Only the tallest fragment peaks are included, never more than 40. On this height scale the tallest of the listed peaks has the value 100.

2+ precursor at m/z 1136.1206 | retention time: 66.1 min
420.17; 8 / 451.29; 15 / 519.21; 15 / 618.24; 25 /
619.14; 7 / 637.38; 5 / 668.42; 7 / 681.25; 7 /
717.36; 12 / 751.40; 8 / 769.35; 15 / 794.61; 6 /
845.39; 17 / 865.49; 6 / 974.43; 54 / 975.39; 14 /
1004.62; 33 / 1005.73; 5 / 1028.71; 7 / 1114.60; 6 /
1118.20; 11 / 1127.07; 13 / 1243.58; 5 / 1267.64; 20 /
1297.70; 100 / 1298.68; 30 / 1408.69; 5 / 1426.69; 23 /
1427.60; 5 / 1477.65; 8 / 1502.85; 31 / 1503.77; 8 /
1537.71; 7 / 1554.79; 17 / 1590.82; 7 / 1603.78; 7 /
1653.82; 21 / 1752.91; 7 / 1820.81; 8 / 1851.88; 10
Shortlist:
* (tmtpro)-DTFTPSGQEPILTEK(tmtpro) - confident
PTMs: a TMTpro tag on the N-terminus and a TMTpro tag on K15
Molecular formula: C89[13C]14H165N19[15N]4O33
Theoretical neutral mass: 2270.2291 Da
Error: -1.1 ppm
Explained intensity: 36%
Bond coverage: 7 of 14
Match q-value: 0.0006
Stretches of unproven order: T2-F3, P5-E9, P10-I11, T13-E14
Peaks accounted for: b1 420.17 | y1 451.29 | b3 668.42 | y3 681.25 | b4-H2O 751.40 | b4 769.35 | y4 794.61 | y6 1004.62 | y6 13C 1005.73 | prec-H2O 2+ 1127.07 | y8-H2O 1243.58 | b9 1267.64 | b11 1477.65 | y11 1502.85 | y11 13C 1503.77 | b12 1590.82 | y12 1603.78 | b14 1820.81 | y14 1851.88

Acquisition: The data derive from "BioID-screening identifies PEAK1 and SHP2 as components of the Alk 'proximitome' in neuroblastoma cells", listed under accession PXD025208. Organism(s): Homo sapiens. The study used BioID proximity labelling to identify proteins near the receptor tyrosine kinase ALK in neuroblastoma cells. Cells expressing inducible ALK-BirA* fusions were stimulated with ALKAL ligands with or without the ALK inhibitor lorlatinib. Biotinylated proteins were pulled down and quantified by TMT multiplexing. Experimental condition: strain: neuroblastoma cell line expressing inducible ALK-BirA*; material: cells; extract: streptavidin pull-down of biotinylated proteins. Proteolysis: trypsin. Fragmentation was carried out by CID, with Orbitrap Fusion Lumos as the instrument. Fragment masses are of low resolution, good to about 0.5 m/z.